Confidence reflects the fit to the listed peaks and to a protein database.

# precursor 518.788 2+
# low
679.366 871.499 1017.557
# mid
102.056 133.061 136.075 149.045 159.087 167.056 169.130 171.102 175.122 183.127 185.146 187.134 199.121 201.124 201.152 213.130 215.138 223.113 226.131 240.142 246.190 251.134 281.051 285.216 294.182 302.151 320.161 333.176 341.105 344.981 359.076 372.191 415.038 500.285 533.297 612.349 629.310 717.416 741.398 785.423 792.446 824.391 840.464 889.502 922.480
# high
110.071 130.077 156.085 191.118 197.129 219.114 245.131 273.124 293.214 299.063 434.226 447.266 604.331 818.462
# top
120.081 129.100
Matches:
  FATIAVTGEK 0.99
Explained intensity: 32%; Neutral mass: 1035.561 Da
Fragment assignments:
102.056,E immonium
120.081,F immonium
191.118,a2
219.114,b2
302.151,b3-H2O
320.161,b3
333.176,y3
434.226,y4
533.297,y5
604.331,y6
717.416,y7
818.462,y8
871.499,y9-H2O
889.502,y9

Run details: Protease used: trypsin.